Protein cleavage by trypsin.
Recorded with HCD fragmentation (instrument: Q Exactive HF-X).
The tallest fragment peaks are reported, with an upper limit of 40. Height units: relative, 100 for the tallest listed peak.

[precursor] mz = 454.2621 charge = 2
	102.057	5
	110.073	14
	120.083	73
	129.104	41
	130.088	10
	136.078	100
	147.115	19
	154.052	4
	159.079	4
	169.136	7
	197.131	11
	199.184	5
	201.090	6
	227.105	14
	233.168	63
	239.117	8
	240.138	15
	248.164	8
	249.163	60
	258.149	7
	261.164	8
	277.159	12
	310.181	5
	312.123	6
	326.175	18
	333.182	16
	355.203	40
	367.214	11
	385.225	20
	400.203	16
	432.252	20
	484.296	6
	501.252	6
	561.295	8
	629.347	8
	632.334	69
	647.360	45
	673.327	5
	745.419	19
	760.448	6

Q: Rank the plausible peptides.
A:
1) FIYVHTK - 99%

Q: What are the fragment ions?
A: 110.073 [immonium H]; 120.083 [immonium F]; 129.104 [y1-H2O]; 130.088 [y1-NH3]; 136.078 [immonium Y]; 147.115 [y1]; 233.168 [a2]; 239.117 [int. HT]; 248.164 [y2]; 261.164 [b2]; 367.214 [y3-H2O]; 385.225 [y3]; 400.203 [int. YVH]; 484.296 [y4]; 501.252 [int. YVHT]; 629.347 [y5-H2O]; 647.360 [y5]; 760.448 [y6]
Likely interfering peptide: YLAEVGEK, charge 2, m/z 454.75; its peaks: 277.159 [b2]; 333.182 [y3]; 432.252 [y4]; 561.295 [y5]; 632.334 [y6]; 745.419 [y7]